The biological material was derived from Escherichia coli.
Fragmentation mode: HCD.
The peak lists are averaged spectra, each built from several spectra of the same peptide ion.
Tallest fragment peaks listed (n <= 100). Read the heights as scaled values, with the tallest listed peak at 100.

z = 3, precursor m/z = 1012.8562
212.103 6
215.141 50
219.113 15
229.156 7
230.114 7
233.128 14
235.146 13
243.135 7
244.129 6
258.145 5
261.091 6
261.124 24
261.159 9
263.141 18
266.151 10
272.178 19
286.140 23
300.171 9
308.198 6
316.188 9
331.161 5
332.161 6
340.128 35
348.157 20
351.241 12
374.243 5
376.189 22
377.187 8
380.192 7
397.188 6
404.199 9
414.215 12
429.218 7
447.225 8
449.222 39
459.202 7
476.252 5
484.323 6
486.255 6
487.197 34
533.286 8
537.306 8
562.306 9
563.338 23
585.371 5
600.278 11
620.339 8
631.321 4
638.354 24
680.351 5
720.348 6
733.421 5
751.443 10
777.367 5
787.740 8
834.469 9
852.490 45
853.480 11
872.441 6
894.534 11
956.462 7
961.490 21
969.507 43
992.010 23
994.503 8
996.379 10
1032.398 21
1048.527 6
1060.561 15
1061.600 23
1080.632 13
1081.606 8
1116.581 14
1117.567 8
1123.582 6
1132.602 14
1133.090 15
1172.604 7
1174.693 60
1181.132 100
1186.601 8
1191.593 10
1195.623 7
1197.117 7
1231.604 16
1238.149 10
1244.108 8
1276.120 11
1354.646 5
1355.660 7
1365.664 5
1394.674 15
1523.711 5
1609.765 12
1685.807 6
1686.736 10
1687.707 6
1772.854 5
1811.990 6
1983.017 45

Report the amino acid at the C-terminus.
The residue is arginine (R).

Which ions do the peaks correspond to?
{"563.34": "y4", "374.24": "y6++", "894.53": "y7", "1080.63": "y9", "1685.81": "y14", "1772.85": "y15", "1983.02": "y17", "992.01": "y17++", "1048.53": "y18++", "1132.60": "y20++", "1181.13": "y21++", "1238.15": "y22++", "263.14": "b2", "449.22": "b3", "562.31": "b4", "1123.58": "y20-H2O++", "1172.60": "y21-NH3++", "235.15": "a2", "266.15": "internal PPA", "380.19": "internal NPPA", "414.22": "internal WIN", "1133.09": "y20++ iso1"}

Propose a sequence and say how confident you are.
YVWINPPAIPLSTEEMDSVFALPYKR (confident)

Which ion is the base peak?
Assignment for m/z 1181.132: y21++, i.e. the last 21 residues (PPAIPLSTEEMDSVFALPYKR), charge 2+.

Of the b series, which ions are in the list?
b2, b3 and b4.

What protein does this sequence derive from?
UPF0313 protein YgiQ (ygiQ, Q46861), residues 334 to 359.

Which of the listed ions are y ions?
y4, y6, y7, y9, y14, y15, y17, y18, y20, y21 and y22.